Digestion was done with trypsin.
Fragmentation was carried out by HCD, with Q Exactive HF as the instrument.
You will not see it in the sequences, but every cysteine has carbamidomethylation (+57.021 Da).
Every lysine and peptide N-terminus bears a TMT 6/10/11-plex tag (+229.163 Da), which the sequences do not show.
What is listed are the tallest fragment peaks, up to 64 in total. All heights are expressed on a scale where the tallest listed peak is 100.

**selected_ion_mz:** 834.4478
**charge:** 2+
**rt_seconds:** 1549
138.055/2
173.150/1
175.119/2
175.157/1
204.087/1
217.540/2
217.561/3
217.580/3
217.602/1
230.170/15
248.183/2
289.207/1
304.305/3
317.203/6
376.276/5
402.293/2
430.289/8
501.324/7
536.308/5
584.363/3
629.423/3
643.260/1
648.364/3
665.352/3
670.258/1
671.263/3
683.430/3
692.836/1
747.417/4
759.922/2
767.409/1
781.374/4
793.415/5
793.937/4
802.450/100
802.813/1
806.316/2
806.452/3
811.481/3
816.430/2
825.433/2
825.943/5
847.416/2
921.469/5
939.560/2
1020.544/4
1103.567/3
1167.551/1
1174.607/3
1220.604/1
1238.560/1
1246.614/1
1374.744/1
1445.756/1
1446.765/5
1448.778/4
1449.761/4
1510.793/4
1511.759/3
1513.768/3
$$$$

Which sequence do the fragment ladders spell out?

The precursor has m/z 834.4478 and charge 2+, which gives a neutral mass of 1666.881 Da.

y series (read from the C-terminus; start 19.018, water plus a proton):
y1 376.276: +357.258 = K(+229.16)
y2 536.308: +160.032 = C(+57.02)
y3 665.352: +129.044 = E
y4 793.415: +128.063 = Q
y5 921.469: +128.054 = Q
y6 1020.544: +99.075 = V
Step from the last y ion to MH+: 647.34 = a gap of unknown composition

We read the b series from the N-terminus, starting from a proton (1.007):
b1 317.203: +316.196 = S with the terminal +229.16
b2 430.289: +113.086 = L/I
b3 501.324: +71.035 = A
b4 648.364: +147.040 = M(+15.99)

This spectrum was matched to SLAM[Oxidation]VQQECK, which has a computed mass of 1666.879 Da. Telling L from I takes more than these masses.

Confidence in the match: 99%
Peaks accounted for: 230.170 [tag ion], 289.207 [a1], 317.203 [b1], 376.276 [y1], 402.293 [a2], 430.289 [b2], 501.324 [b3], 536.308 [y2], 584.363 [b4-CH4SO], 648.364 [b4], 665.352 [y3], 683.430 [b5-CH4SO], 793.415 [y4], 802.450 [parent-CH4SO²⁺], 825.433 [parent-H2O²⁺], 825.943 [parent-NH3²⁺], 921.469 [y5], 1020.544 [y6], 1174.607 [y8-CH4SO], 1220.604 [y8-H2O]